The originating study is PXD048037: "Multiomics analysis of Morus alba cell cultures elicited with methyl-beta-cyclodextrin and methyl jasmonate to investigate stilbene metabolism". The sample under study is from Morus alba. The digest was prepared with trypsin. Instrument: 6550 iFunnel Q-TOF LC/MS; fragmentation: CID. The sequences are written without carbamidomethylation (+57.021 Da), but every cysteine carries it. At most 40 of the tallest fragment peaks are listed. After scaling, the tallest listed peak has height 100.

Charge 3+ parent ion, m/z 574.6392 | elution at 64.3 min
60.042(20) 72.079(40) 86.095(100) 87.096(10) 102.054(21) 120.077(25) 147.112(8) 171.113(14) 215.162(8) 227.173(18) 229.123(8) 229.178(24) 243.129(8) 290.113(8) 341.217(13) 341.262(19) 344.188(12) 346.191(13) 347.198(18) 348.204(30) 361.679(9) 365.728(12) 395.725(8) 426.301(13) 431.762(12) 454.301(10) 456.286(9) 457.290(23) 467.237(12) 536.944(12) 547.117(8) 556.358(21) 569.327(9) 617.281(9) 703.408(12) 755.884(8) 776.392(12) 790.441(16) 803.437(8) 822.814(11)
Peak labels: y1+ +K 147.112 | y6+ 703.408 | y7+ +S 790.441 | y7++ 395.725 | y14++ 776.392 | y15+++ +G 536.944 | b2+ +IG 171.113 | b4+ +VA 341.217 | b5+ +I 454.301 | b6+ +D 569.327 | b8+ +FS 803.437 | V immonium 72.079 | L/I immonium 86.095 | E immonium 102.054
Suggested sequence: IGVAIDFSESSK[Carbamyl]NALK
Confidence: 80%
Close rivals: IGVAIDFSESSKNALK[Carbamyl], 5%
Too few site-determining ions to place the modification firmly.
Observed mass: 1720.896 Da